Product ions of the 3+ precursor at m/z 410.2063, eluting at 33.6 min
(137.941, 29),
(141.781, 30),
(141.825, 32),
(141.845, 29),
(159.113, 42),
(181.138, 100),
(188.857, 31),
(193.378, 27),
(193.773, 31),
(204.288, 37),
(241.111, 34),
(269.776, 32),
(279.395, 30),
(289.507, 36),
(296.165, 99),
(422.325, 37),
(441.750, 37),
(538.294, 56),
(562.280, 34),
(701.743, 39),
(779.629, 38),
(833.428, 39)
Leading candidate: DGK(+4)EGAEEIDR(+6)
Confidence: 80%
Lower-ranked matches: none
Annotated peaks:
181.14	y1 +R(+6)
296.17	y2 +D
538.29	y4 +EI
562.28	b6

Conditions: Material from Homo sapiens was analysed. Conditions of this sample: strain: HEK293T; material: cells; extract: FLAG pull-down of PP7-tagged RNA. Protein digestion was performed with trypsin. Acquisition: HCD on Orbitrap Fusion.